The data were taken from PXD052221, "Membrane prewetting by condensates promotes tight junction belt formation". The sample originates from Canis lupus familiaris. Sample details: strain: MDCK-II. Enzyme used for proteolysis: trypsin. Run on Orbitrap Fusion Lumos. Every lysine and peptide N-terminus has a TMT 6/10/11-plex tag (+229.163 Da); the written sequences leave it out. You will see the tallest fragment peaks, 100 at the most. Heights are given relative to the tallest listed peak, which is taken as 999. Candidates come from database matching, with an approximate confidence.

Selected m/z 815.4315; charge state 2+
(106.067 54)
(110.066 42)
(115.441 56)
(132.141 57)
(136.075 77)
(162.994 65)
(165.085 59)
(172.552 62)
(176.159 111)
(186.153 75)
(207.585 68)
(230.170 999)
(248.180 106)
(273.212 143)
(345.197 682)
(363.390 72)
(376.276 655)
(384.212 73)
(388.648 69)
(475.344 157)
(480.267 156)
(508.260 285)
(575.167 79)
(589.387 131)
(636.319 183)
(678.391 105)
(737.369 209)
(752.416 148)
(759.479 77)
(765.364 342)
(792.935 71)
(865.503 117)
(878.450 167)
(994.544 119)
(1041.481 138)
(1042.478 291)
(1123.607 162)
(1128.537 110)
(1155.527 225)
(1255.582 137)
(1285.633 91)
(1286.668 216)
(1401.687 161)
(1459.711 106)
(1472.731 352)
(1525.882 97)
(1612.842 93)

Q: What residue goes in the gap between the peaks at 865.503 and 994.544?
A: The peaks are 129.041 apart, matching glutamate (E) with residue mass 129.043.

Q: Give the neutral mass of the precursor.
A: Take the m/z, subtract 1.00728, multiply what remains by 2, and you get 1628.848 Da.

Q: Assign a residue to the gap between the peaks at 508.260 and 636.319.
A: Peak-to-peak difference 128.059; matches glutamine (Q), residue mass 128.059.

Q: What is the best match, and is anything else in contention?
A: DYQELM(+31.99)NVK
Posterior probability: 0.90
Lower-ranked matches: n/a

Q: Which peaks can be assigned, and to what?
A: [(376.276, "y1"), (475.344, "y2"), (589.387, "y3"), (752.416, "y4"), (865.503, "y5"), (994.544, "y6"), (345.197, "b1"), (508.260, "b2"), (636.319, "b3"), (765.364, "b4"), (878.450, "b5"), (1041.481, "b6"), (1155.527, "b7"), (480.267, "a2"), (737.369, "a4"), (136.075, "immonium Y"), (230.170, "whole tag")]

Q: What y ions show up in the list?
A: y1, y2, y3, y4, y5 and y6.